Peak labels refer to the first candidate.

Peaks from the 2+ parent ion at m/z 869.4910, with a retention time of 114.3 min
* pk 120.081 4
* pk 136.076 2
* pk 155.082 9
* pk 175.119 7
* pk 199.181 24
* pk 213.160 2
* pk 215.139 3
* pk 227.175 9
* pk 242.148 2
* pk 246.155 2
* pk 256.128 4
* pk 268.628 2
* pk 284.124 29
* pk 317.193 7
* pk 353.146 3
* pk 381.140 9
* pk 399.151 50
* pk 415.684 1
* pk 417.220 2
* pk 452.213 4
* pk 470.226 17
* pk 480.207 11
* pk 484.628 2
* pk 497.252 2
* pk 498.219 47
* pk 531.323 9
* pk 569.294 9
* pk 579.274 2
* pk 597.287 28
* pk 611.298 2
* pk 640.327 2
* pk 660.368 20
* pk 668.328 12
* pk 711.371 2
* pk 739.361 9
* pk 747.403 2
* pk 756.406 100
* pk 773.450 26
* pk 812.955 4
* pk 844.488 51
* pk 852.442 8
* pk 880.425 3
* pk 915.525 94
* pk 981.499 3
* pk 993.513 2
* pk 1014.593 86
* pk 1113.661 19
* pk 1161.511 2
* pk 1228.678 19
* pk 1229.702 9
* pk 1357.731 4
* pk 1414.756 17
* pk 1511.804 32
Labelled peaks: PG internal at 155.082, y1 at 175.119, a2 at 199.181, TL internal at 215.139, b2 at 227.175, VAA internal at 242.148, y2 at 246.155, PGE internal at 284.124, y3 at 317.193, PGED internal at 399.151, PGEDV internal at 498.219, y5 at 531.323, PGEDVV internal at 597.287, y6 at 660.368, y15-H2O++ at 747.403, y15++ at 756.406, y7 at 773.450, y16++ at 812.955, y8 at 844.488, y9 at 915.525, y10 at 1014.593, y11 at 1113.661, y12 at 1228.678, y13 at 1357.731, y14 at 1414.756, y15 at 1511.804
Sequences that fit:
1. ILPGEDVVAAIETLAAR 99%
Monoisotopic mass: 1736.9672 Da; Precursor error: +0.1 ppm; Explained intensity: 85%; Bond coverage: 15 of 16; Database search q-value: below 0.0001; Source protein: PPC domain-containing protein (Pden_4821, A1BBI8); Residues: 175-191; Measured neutral mass: 1736.967 Da
Further peaks fit a co-eluting peptide: AHPDVFNVLLQVLDDGQLTDGQGR [z=3] - y4 at 417.220, b8 at 880.425, b9 at 993.513, y11 at 1161.511

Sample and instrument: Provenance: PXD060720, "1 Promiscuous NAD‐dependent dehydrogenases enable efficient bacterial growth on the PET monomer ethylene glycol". Sample origin: Paracoccus denitrificans SD1. The sample: material: cells. Digestion of the proteins employed trypsin. The mass spectrometer used was Orbitrap Exploris 480, with HCD as the fragmentation method.